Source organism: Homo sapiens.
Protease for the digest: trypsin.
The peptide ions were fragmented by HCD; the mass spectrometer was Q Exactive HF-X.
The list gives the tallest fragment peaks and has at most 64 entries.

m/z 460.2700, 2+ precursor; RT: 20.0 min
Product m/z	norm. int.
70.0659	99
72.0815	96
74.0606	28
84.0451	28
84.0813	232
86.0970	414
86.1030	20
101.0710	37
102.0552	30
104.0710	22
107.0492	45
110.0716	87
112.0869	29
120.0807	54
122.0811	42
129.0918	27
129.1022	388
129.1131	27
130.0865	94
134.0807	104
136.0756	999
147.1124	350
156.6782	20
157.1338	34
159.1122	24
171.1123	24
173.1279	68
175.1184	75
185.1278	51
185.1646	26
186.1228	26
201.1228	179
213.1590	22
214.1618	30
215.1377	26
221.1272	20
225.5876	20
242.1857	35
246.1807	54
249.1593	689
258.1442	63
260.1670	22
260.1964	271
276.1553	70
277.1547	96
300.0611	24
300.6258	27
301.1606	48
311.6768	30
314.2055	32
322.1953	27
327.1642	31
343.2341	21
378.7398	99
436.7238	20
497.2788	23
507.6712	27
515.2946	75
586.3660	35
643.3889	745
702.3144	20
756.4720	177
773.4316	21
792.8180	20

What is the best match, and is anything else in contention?
YLGSRPVK
Reliability: 99%

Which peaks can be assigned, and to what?
P immonium 70.07
V immonium 72.08
K-NH3 immonium 84.08
L/I immonium 86.10
R-NH3 immonium 112.09
y1-H2O 129.10
R immonium 129.11
y1-NH3 130.09
Y immonium 136.08
y1 147.11
int. LG 171.11
y2 246.18
a2 249.16
int. LGS 258.14
b2 277.15
int. GSR 301.16
y6(2+) 322.20
y3 343.23
y7(2+) 378.74
y5 586.37
y6 643.39
y7 756.47
b7 773.43

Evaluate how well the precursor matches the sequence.
The theoretical value, m/z 460.2716, yields a relative error of -3.5 ppm.

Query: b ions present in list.
b2 and b7.